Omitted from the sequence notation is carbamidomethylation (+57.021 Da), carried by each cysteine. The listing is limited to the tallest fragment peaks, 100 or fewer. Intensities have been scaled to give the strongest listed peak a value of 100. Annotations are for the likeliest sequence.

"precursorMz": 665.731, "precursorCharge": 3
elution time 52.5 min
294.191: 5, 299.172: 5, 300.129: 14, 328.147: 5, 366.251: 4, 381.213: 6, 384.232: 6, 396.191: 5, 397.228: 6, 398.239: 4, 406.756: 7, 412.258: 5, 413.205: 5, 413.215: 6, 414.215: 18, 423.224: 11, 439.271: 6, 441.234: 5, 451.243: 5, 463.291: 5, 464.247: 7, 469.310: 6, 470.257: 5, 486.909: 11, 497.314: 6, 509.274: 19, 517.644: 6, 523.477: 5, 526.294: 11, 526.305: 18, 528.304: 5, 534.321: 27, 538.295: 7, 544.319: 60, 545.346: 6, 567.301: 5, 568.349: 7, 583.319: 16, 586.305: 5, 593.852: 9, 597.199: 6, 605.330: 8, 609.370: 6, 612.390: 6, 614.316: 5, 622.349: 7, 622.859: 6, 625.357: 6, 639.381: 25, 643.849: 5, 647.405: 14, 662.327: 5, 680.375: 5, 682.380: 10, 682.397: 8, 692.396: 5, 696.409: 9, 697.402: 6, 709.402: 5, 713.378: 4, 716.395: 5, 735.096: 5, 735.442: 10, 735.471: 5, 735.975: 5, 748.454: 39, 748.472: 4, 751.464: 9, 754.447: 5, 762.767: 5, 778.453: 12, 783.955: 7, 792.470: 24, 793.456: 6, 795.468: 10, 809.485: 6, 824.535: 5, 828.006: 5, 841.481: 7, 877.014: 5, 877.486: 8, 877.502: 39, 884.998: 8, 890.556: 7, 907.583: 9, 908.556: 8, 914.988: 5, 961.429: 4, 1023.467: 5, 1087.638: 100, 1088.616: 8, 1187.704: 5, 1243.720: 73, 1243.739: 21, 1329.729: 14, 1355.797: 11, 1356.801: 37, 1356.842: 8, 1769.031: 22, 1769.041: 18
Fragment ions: 463.291 [y4+], 534.321 [y5+], 647.405 [y6+], 748.454 [y7+], 877.502 [y8+], 1087.638 [y10+], 544.319 [y10++], 593.852 [y11++], 1243.720 [y12+], 1356.801 [y13+], 735.442 [y14++], 792.470 [y15++], 828.006 [y16++], 1769.031 [y17+], 884.998 [y17++], 412.258 [b4+], 526.294 [b5+], 639.381 [b6+], 809.485 [b8+], 908.556 [b9+], 783.955 [y15-NH3++], 509.274 [b5-NH3+], 622.349 [b6-NH3+], 890.556 [b9-H2O+], 299.172 [int INA], 300.129 [int NAN], 398.239 [int NILG], 413.215 [int INAN], 441.234 [int PLET], 625.357 [int PLETIA]
Potential peptides:
- LINANILGVPLETIATSKK (confidence 99%)
Modifications: none; Bonds covered: 13 of 18; Source protein: RHS repeat protein (D1632_02290, A0A3M7LE58); Position in protein: 591-609

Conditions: Taxon: Chryseobacterium nematophagum. Sample conditions: material: culture supernatant (secreted proteins); genotype: wild type; time: overnight culture; extract: TCA precipitation. Peptides were generated by digestion with trypsin. The mass spectrometer was timsTOF HT.